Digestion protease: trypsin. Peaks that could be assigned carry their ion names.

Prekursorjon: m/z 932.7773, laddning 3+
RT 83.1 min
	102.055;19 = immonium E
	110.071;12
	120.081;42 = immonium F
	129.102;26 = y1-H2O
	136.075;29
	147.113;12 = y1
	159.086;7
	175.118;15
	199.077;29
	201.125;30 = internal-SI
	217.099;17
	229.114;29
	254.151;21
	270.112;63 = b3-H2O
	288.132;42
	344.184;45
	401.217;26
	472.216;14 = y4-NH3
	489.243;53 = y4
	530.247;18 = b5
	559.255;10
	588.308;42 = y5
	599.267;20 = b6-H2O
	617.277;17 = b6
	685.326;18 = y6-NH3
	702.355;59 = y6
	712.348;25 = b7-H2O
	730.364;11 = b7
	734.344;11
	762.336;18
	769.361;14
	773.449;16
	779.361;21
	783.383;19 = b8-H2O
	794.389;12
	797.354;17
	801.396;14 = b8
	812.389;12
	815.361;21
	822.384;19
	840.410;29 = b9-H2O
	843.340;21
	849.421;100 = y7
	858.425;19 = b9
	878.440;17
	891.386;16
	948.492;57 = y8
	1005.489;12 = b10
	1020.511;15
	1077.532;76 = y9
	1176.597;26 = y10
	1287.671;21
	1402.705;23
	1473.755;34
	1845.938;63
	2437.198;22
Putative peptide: DTALESIAGFEELDEVEVFNVNNNK
Estimated probability: 99%
PTMs: none
Calculated mass: 2795.3137 Da
Explained intensity: 55%
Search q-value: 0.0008
Neutral mass: 2795.310 Da
Cleavage: one end was not made by the enzyme